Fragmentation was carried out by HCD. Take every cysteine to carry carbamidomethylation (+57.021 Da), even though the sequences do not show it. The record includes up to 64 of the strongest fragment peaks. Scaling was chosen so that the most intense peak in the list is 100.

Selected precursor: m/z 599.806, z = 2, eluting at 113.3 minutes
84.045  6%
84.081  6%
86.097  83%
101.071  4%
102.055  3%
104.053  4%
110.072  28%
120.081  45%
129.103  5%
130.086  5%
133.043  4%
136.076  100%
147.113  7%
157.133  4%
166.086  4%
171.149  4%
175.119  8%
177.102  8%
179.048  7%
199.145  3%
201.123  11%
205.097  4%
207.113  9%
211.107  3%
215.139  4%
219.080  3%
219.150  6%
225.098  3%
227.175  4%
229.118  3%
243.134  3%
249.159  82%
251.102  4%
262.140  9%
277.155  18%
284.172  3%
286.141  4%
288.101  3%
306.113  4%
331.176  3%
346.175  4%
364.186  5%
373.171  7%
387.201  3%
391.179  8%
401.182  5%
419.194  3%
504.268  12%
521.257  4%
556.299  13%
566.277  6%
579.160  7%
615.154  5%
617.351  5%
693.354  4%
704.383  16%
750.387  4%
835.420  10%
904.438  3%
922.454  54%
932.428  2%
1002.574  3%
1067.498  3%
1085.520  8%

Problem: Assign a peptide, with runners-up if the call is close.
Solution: LYSMSLLEDK
Confidence in the match: near certain, 99%

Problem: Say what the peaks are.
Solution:
* 84.05 = E-H2O immonium
* 84.08 = K-NH3 immonium
* 86.10 = L/I immonium
* 102.06 = E immonium
* 104.05 = M immonium
* 129.10 = y1-H2O
* 130.09 = y1-NH3
* 136.08 = Y immonium
* 147.11 = y1
* 201.12 = internal SL
* 215.14 = internal LE-CO
* 219.08 = internal SM
* 227.18 = internal LL
* 243.13 = internal LE
* 249.16 = a2
* 251.10 = internal YS
* 262.14 = y2
* 277.16 = b2
* 288.10 = internal SMS-H2O
* 306.11 = internal SMS
* 346.18 = b3-H2O
* 364.19 = b3
* 373.17 = y3-H2O
* 391.18 = y3
* 419.19 = internal SMSL
* 504.27 = y4
* 617.35 = y5
* 704.38 = y6
* 835.42 = y7
* 904.44 = y8-H2O
* 922.45 = y8
* 1067.50 = y9-H2O
* 1085.52 = y9

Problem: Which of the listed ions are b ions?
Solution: b2 and b3.

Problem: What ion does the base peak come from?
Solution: The ion Y immonium accounts for m/z 136.076: the immonium ion of tyrosine.